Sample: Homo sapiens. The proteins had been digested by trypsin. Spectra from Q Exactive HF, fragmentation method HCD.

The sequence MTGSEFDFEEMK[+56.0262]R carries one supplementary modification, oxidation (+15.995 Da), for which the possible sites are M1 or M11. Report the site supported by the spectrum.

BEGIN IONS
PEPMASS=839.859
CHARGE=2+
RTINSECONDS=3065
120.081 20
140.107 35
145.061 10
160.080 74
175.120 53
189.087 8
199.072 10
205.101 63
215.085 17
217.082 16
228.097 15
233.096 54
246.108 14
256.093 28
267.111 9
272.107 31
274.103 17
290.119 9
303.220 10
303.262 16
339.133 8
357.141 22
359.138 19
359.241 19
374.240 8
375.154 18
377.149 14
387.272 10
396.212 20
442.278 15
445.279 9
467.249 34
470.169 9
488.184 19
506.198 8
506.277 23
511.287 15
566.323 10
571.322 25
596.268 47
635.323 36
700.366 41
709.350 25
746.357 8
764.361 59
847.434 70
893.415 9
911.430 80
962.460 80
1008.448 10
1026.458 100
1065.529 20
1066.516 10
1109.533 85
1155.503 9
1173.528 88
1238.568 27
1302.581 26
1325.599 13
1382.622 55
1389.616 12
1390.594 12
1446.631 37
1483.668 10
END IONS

Assigned site M11: MTGSEFDFEEM[+15.9949]K[+56.0262]R. The evidence from y6 at 911.430, y7 at 1026.458 and y8 at 1173.528 fits M11 and not M1.

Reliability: 90%
Peak assignments: 175.120 = y1; 359.241 = y2; 506.277 = y3; 635.323 = y4; 764.361 = y5; 911.430 = y6; 1026.458 = y7; 1173.528 = y8; 1302.581 = y9; 1389.616 = y10; 1446.631 = y11; 233.096 = b2; 290.119 = b3; 377.149 = b4; 506.198 = b5; 442.278 = y3-CH4SO; 571.322 = y4-CH4SO; 700.366 = y5-CH4SO; 746.357 = y5-H2O; 847.434 = y6-CH4SO; 893.415 = y6-H2O; 962.460 = y7-CH4SO; 1008.448 = y7-H2O; 1109.533 = y8-CH4SO; 1155.503 = y8-H2O; 1238.568 = y9-CH4SO; 1325.599 = y10-CH4SO; 1382.622 = y11-CH4SO; 1483.668 = y12-CH4SO; 215.085 = b2-H2O; 272.107 = b3-H2O; 359.138 = b4-H2O; 488.184 = b5-H2O; 205.101 = a2; 145.061 = internal-GS; 189.087 = internal-SE-CO; 199.072 = internal-SE-H2O; 217.082 = internal-SE; 228.097 = internal-TGS-H2O; 246.108 = internal-TGS; 256.093 = internal-GSE-H2O; 274.103 = internal-GSE; 375.154 = internal-TGSE; 120.081 = immonium F